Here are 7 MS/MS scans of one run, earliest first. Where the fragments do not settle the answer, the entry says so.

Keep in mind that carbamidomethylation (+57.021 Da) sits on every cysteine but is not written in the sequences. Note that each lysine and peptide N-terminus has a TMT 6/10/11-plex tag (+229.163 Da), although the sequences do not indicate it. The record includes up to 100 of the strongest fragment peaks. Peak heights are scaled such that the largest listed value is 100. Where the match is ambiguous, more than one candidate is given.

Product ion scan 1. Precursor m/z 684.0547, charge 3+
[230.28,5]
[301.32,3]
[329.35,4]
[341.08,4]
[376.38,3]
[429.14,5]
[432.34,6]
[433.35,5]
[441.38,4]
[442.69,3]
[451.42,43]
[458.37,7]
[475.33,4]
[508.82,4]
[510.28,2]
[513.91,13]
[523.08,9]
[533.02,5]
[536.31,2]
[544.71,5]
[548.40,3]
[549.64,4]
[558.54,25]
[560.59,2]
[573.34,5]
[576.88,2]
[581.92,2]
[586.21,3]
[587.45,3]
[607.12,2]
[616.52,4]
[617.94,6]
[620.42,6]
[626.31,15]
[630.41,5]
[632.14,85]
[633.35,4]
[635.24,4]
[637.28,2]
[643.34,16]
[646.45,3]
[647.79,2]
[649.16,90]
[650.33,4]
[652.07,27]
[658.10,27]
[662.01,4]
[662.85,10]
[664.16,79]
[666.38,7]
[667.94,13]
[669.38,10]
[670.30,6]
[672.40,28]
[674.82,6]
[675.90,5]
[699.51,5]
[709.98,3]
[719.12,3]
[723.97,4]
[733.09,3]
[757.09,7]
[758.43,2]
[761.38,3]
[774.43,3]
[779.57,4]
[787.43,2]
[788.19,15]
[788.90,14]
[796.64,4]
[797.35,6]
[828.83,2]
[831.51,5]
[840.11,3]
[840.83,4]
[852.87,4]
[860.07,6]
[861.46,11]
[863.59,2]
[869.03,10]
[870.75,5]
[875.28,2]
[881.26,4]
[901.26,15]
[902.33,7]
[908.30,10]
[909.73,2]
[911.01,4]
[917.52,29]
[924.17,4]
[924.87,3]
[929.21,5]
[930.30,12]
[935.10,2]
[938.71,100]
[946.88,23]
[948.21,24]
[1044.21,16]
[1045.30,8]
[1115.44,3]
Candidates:
1. VEQATKPSFESGRR [0.99]
Elemental formula: C83[13C]8H150N24[15N]2O27; Explained intensity: 15%; Taxon: Homo sapiens
Ions assigned: y4 475.33 | b6^2 or a3 558.54 | b13^3 626.31 | b5 758.43 | y13^2 861.46 | b13^2 938.71

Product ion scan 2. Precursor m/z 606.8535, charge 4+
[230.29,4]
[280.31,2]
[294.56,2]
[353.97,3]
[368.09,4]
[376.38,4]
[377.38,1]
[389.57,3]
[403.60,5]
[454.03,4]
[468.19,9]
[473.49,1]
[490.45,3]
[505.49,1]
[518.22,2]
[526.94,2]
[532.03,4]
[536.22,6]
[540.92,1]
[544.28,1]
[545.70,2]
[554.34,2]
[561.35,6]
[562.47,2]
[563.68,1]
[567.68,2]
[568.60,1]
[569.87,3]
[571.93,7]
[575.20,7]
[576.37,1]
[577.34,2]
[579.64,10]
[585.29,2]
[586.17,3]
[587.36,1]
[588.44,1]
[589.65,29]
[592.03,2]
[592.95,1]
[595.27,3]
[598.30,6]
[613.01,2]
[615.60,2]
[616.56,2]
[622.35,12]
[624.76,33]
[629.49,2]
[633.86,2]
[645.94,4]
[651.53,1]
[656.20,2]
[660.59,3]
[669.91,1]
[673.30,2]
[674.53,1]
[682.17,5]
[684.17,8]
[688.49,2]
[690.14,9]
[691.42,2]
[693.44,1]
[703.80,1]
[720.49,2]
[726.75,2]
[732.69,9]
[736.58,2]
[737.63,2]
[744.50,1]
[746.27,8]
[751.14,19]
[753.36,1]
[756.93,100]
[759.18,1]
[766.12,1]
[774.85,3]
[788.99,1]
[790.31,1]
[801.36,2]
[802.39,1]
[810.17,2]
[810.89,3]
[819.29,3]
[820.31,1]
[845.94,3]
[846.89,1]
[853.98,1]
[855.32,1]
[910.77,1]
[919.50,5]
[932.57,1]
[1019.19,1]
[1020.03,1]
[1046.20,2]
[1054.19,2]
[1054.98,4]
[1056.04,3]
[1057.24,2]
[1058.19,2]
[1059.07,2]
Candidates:
1. KFAEQDAKEEANK [0.99]
Elemental formula: C96[13C]16H182N22[15N]4O32; Explained intensity: 26%; Taxon: Homo sapiens
Ions assigned: y1 376.38 | y1 isotope 377.38 | b4^2 468.19 | y2 490.45 | y3 561.35 | y3 isotope 562.47 | b6^2 589.65 | b10^3 622.35 | b7^2 or y7^2 624.76 | y4 690.14 | y11^2 845.94 | y12^2 919.50

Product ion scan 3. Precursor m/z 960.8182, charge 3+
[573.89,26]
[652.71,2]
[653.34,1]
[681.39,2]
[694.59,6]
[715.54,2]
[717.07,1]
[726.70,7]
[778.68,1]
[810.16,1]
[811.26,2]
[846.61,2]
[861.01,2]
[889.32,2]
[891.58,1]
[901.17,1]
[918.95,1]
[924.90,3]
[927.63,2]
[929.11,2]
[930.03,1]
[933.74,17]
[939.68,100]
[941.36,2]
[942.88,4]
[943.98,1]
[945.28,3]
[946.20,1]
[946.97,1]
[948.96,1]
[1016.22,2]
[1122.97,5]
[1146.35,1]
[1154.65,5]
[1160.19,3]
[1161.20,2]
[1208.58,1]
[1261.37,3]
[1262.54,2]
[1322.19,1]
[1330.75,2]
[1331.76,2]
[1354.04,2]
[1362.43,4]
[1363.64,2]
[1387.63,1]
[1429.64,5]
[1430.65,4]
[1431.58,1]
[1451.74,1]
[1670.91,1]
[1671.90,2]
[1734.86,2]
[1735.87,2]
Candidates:
1. NNDKTDTGM[+15.9949]PATGSAGTQEELLR [0.90]
Elemental formula: C112[13C]8H200N32[15N]2O45S; Explained intensity: 25%; Taxon: Homo sapiens
Ions assigned: b6^2 573.89 | y14^2 715.54 | b12^2 861.01 | y8 945.28 | y8 isotope 946.20 | y9 1016.22 | y20^2 1154.65 | y11 1160.19 | y11 isotope 1161.20 | y12 1261.37 | y12 isotope 1262.54 | y14 1429.64 | y14 isotope 1430.65 | y17 1734.86 | y17 isotope 1735.87

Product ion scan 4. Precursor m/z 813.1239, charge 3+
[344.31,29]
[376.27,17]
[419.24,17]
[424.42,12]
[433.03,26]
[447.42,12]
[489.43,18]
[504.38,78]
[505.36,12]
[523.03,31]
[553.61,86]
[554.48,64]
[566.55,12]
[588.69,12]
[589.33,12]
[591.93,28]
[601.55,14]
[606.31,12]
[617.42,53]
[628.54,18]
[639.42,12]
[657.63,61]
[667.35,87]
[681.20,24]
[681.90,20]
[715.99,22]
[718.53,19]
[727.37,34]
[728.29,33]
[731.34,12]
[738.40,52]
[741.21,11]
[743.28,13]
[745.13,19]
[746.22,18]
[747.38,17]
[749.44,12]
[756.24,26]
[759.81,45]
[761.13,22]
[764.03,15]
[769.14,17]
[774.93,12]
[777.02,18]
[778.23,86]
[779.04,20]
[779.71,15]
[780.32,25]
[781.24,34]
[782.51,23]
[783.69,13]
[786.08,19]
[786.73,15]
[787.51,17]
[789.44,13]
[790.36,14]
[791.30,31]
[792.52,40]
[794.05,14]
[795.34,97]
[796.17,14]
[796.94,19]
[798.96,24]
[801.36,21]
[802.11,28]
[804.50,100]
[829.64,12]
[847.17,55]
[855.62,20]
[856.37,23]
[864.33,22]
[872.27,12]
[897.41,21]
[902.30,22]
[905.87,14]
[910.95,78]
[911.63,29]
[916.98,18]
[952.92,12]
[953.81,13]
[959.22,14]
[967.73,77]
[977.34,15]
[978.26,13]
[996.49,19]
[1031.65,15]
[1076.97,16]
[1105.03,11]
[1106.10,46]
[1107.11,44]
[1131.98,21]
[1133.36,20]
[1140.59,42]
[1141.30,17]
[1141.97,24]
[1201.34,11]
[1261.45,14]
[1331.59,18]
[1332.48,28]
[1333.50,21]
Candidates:
1. REIVHIQAGQCGNQIGAK [0.55]
2. REIVHLQAGQCGNQIGAK [0.45]
The sequence fits with Ile and with Leu.
Ions assigned, taking the likeliest candidate: y1 376.27 | b5^2 433.03 | y2 447.42 | b6^2 489.43 | y3 504.38 | y3 isotope 505.36 | b7^2 553.61 | y4 617.42 | b3 628.54 | b4 or y5-H2O 727.37 | y13^2 787.51 | b13^2 847.17 | b14^2 910.95 | b15^2 967.73 | b17^2 1031.65

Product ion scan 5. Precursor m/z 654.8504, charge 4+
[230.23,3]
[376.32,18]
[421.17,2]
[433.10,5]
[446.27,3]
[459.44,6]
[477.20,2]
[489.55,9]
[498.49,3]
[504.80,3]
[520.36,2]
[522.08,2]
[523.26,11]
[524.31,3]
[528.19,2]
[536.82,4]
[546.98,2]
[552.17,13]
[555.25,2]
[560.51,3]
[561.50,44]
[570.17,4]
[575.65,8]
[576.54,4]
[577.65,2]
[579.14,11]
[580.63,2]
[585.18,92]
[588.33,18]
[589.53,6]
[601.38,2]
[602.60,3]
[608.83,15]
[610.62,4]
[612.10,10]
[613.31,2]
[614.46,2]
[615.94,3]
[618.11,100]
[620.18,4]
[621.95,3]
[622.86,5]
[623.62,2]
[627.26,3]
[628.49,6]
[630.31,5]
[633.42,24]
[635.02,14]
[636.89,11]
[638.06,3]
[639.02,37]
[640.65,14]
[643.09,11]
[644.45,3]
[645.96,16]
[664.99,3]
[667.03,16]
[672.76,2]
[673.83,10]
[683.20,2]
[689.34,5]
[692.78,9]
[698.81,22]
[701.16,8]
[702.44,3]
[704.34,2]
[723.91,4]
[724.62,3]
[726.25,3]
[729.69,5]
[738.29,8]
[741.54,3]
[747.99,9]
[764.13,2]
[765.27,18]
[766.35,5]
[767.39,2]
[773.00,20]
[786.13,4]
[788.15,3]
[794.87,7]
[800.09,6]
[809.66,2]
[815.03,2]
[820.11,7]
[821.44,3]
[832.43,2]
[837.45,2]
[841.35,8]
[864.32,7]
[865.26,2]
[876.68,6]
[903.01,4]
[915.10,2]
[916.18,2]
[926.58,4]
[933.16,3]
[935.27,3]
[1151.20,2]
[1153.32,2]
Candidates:
1. TDEEGKDVPDHAVLEM[+15.9949]K [0.99]
Elemental formula: C104[13C]12H189N24[15N]3O38S; Explained intensity: 47%; Taxon: Homo sapiens
Ions assigned: y1 376.32 | b2 446.27 | y2 523.26 | y2 isotope 524.31 | b11^3 561.50 | b12^3 585.18 | b13^3 618.11 | y9^2 643.09 | b8^2 667.03 | y10^2 or b15-H2O^3 692.78 | b15^3 698.81 | b4 704.34 | b16^3 747.99 | y4 765.27 | y4 isotope 766.35 | b10^2 773.00 | y5 864.32 | y5 isotope 865.26 | b13^2 926.58

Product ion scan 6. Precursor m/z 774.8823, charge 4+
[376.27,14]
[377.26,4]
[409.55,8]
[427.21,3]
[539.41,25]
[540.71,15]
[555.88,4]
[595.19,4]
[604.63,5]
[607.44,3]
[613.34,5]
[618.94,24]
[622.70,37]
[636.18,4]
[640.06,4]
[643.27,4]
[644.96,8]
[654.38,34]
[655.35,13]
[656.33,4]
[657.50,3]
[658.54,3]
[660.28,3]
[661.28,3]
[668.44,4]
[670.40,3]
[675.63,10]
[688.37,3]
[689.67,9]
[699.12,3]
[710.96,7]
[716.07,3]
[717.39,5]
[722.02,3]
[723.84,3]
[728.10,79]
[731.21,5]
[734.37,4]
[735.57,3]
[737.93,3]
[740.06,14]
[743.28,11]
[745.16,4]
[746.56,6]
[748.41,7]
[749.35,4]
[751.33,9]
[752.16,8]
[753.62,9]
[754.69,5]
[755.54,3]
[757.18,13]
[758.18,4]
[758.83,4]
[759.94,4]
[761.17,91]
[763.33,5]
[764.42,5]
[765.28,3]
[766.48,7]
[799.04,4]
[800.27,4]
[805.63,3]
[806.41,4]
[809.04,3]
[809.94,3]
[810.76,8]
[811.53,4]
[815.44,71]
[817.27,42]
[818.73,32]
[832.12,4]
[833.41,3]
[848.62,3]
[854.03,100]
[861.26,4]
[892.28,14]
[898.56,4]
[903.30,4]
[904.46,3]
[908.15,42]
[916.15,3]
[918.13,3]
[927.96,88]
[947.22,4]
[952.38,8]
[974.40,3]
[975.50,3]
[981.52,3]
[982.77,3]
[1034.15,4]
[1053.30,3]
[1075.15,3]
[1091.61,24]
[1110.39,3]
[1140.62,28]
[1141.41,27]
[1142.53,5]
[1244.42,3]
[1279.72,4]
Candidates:
1. KRDQEEEMDYAPDDVYDYK [0.98]
Elemental formula: C127[13C]12H209N28[15N]3O46S; Explained intensity: 55%; Taxon: Homo sapiens
Ions assigned: y1 376.27 | y1 isotope 377.26 | y2 539.41 | b9^3 540.71 | b11^3 618.94 | b6^2 or y8^2 622.70 | y3 654.38 | y3 isotope 655.35 | b13^3 689.67 | b14^3 728.10 | b2 743.28 | b15^3 761.17 | b9^2 810.76 | b16^3 815.44 | y4 817.27 | b10^2 892.28 | b18^3 908.15 | b11^2 927.96 | b15^2 1140.62

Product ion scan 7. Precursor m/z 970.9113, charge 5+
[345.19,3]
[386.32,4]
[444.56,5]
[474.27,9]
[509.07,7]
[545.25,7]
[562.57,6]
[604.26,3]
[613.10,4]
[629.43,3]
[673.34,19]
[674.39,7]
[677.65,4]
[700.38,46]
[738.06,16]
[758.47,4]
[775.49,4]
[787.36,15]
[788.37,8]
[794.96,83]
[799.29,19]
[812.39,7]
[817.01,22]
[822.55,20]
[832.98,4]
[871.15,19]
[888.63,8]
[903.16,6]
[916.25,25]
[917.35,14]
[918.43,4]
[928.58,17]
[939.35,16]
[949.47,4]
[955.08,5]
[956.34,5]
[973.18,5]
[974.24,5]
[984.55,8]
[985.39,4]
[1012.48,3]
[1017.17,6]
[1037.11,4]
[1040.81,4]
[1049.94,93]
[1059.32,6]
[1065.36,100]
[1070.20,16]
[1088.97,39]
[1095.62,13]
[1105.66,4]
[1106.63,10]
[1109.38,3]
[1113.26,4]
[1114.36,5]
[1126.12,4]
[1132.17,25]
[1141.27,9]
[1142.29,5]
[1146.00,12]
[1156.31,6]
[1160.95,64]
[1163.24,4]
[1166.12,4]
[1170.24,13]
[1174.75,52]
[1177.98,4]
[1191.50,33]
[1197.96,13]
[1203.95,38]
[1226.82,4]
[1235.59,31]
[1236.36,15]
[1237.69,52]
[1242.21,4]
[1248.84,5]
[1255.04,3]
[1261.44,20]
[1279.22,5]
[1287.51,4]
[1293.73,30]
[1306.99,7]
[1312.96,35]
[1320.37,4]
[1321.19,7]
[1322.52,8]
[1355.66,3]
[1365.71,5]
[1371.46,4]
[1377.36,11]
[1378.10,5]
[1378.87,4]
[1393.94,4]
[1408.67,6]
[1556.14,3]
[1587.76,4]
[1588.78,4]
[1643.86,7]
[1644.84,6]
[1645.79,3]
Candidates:
1. DEAQNEGPATESEAPLKEDGLLPKPLSSGGEEEEKPR [0.99]
Elemental formula: C197[13C]16H345N49[15N]4O74; Explained intensity: 50%; Taxon: Homo sapiens
Ions assigned: b1 345.19 | b2 474.27 | b3 545.25 | y3 629.43 | b4 673.34 | b4 isotope 674.39 | y4 758.47 | b5 787.36 | b5 isotope 788.37 | y13^2 822.55 | b6 916.25 | b6 isotope 917.35 | b7-NH3 956.34 | b7 973.18 | y15^2 1049.94 | y23^3 1065.36 | b8 or b24^3 1070.20 | y24^3 1088.97 | b9 1141.27 | b9 isotope 1142.29 | y26^3 1160.95 | b18^2 1177.98 | y18^2 1191.50 | y27^3 1203.95 | b19^2 1235.59 | y28^3 1237.69 | y19^2 1248.84 | y20^2 1312.96 | b11 1371.46 | b22^2 1377.36

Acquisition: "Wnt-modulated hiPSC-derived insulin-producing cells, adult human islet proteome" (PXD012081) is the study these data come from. The sample analysed here came from Homo sapiens. Sample conditions: run type: fraction series; material: hiPSC-derived pancreatic endocrine cells and adult pancreatic islets (mixed in TMT pool); extract: basic pH reversed-phase peptide fraction. The digesting enzyme was trypsin. Fragment spectra were generated by CID and measured on Orbitrap Fusion. Fragment masses are of low resolution, good to about 0.5 m/z.